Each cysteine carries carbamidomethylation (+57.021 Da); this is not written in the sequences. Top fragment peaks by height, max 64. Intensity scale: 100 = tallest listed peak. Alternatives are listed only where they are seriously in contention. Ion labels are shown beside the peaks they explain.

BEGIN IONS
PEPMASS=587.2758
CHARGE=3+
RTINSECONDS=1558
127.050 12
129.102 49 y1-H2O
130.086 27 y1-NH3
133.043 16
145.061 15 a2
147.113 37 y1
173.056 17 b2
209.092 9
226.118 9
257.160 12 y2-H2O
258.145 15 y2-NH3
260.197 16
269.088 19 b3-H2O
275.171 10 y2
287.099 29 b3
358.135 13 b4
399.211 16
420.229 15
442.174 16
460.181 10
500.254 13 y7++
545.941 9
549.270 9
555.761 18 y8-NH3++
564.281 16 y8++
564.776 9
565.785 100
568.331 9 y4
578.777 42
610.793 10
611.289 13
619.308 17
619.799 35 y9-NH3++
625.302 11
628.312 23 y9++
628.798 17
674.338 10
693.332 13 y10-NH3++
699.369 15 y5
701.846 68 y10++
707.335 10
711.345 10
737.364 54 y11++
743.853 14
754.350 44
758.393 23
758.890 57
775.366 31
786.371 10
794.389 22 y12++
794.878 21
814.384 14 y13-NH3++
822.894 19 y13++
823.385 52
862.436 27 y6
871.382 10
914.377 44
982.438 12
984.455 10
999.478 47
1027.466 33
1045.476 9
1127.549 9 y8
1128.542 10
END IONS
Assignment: N(deam)GNAFQQHYMRHQK (95%)
Formula: C75H110N26O22S
Theoretical neutral mass: 1758.8009 Da
Bonds covered: 12 of 13
From protein: Pogo transposable element with ZNF domain (POGZ, Q7Z3K3)
Measured neutral mass: 1758.806 Da

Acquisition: Derived from Homo sapiens. Conditions of this sample: strain: U2OS; treatment: untreated; time: 0 h; extract: His10-SUMO-2 conjugate purification (denaturing). Proteins were proteolysed with trypsin. Fragmentation technique: HCD.